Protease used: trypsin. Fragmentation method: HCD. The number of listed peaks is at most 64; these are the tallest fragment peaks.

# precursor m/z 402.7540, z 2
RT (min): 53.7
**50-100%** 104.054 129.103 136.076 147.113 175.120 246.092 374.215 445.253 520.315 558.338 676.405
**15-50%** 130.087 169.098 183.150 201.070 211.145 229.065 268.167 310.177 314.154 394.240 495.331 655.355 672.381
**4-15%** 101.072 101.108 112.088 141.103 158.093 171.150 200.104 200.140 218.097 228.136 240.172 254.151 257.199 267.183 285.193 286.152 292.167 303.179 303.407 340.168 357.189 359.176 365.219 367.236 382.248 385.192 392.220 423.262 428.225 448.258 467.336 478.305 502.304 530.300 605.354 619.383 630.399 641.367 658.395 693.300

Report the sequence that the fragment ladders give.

Taking the precursor at m/z 402.7540 with its charge of 2+, we get a neutral mass of 803.493 Da.

From a start of water plus a proton (19.018), the y ions read from the C-terminal end:
y1 147.113: +128.095 = K
y2 310.177: +163.064 = Y
y3 423.262: +113.085 = L/I
y4 520.315: +97.053 = P
y5 619.383: +99.068 = V
y6 676.405: +57.022 = G
Delta (MH+ - last y): 128.10 = K

With a proton (1.007) as the starting point, the b ladder from the N-terminus reads:
b ion 285.193: +284.186 = a gap that could be K + R
b ion 382.248: +97.055 = P
b ion 495.331: +113.083 = L/I
b ion 658.395: +163.064 = Y
Delta (MH+ - H2O - last b): 128.10 = K

The matching sequence is KGVPLYK, which has a calculated mass of 803.491 Da. The steps do not tell L from I, so the letters chosen there are not shown by the ladders.

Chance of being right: 0.99
Explained peaks: 101.108 a1; 129.103 y1-H2O; 130.087 y1-NH3; 136.076 imm Y; 147.113 y1; 169.098 b2-NH3; 254.151 internal GVP; 257.199 a3; 267.183 b3-H2O; 268.167 b3-NH3; 285.193 b3; 292.167 y2-H2O; 310.177 y2; 365.219 b4-NH3; 367.236 internal GVPL; 382.248 b4; 394.240 precursor-NH3²⁺; 423.262 y3; 467.336 a5; 478.305 b5-NH3; 495.331 b5; 502.304 y4-H2O; 520.315 y4; 619.383 y5; 630.399 a6; 641.367 b6-NH3; 658.395 b6; 676.405 y6